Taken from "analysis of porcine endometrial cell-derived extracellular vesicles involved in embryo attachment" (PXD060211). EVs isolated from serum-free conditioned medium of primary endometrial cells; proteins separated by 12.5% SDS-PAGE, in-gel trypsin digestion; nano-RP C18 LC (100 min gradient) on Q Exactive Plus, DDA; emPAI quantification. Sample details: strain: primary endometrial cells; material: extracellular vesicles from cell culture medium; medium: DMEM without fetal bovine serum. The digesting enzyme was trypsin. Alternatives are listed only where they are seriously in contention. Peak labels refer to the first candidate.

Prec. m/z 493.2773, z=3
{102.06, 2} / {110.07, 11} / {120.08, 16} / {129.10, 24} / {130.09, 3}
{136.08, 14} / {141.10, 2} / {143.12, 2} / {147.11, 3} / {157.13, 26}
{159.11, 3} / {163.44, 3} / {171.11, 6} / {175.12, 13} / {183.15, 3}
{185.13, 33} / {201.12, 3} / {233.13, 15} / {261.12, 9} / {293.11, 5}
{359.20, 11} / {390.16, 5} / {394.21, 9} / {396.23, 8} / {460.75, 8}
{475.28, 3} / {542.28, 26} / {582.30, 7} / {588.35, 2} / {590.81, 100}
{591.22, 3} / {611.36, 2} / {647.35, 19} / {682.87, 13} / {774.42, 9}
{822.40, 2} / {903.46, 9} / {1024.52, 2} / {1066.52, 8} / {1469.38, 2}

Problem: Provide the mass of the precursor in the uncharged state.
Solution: Multiplying (m/z − 1.00728) by 3 gives a neutral mass of 1476.810 Da.

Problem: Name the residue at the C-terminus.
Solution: Arginine, symbol R.

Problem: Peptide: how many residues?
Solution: The peptide has 12 residues.

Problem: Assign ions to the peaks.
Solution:
mz,ion
175.12,y1 +R
359.20,y3 +PS
396.23,y6++ +YLR
460.75,y7++ +E
542.28,y8++ +Y
590.81,y9++ +P
394.21,y9+++
647.35,y10++ +L
682.87,y11++ +A
185.13,b2 +LA
611.36,y5-NH3
774.42,y6-NH3
903.46,y7-NH3
1066.52,y8-NH3
582.30,y9-NH3++
157.13,a2
233.13,internal-PY-CO
261.12,internal-PY
293.11,internal-YE
390.16,internal-PYE
102.06,Imm-E
136.08,Imm-Y

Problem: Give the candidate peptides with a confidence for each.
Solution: LALPYEYLRPSR
Estimated confidence: 99%